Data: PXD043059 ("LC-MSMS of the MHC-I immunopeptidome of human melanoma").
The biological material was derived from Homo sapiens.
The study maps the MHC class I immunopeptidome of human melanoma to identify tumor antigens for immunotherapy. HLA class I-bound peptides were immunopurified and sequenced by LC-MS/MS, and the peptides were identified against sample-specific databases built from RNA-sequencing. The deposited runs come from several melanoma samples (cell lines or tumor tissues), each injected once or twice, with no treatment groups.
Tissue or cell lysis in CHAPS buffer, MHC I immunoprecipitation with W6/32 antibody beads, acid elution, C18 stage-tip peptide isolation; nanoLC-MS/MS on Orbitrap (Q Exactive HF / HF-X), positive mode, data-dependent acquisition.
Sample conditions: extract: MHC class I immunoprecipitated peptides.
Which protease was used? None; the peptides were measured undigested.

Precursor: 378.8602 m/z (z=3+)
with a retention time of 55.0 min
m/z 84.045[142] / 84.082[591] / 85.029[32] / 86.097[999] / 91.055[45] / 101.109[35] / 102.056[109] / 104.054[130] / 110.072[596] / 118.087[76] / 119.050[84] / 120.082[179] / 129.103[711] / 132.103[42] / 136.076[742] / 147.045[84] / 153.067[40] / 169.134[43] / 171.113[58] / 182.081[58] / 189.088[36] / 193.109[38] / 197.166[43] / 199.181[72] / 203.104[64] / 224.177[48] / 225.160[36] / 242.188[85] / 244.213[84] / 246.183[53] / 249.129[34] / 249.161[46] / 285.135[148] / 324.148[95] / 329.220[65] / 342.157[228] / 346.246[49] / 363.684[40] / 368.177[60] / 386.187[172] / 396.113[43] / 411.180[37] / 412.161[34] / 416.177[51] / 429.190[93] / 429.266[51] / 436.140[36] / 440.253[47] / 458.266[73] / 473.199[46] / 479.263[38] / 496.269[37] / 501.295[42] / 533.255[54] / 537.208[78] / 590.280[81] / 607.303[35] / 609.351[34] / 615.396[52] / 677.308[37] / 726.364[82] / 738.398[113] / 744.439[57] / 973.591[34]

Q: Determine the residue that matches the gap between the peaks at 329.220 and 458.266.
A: For a gap of 129.046, the match is glutamate (E), with residue mass 129.043.

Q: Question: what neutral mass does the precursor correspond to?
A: By the relation M = (m/z − 1.00728) × 3, M is 1133.559 Da.

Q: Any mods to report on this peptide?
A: No modifications to list.

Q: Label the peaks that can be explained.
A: y1 +V at 118.087, y2 +M at 249.129, y3 +H at 386.187, y4 +F at 533.255, y5 +G at 590.280, y6 +S at 677.308, b2 +KL at 242.188, b3 +S at 329.220, b4 +E at 458.266, y3-H2O at 368.177, b2-H2O at 224.177, b2-NH3 at 225.160, b4-H2O at 440.253, a1 at 101.109, internal GFH at 342.157, internal FHM at 416.177, internal SGFH at 429.190, internal GFHM at 473.199, Imm-E-H2O at 84.045, Imm-K-NH3 at 84.082, Imm-L/I at 86.097, Imm-E at 102.056, Imm-M at 104.054, Imm-H at 110.072, Imm-F at 120.082

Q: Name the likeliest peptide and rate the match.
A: KLSESGFHMV
Conf.: 0.99

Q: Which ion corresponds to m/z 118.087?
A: m/z 118.087 is due to y1, that is, the last residue (V), charge 1+.

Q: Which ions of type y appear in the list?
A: y1, y2, y3, y4, y5 and y6.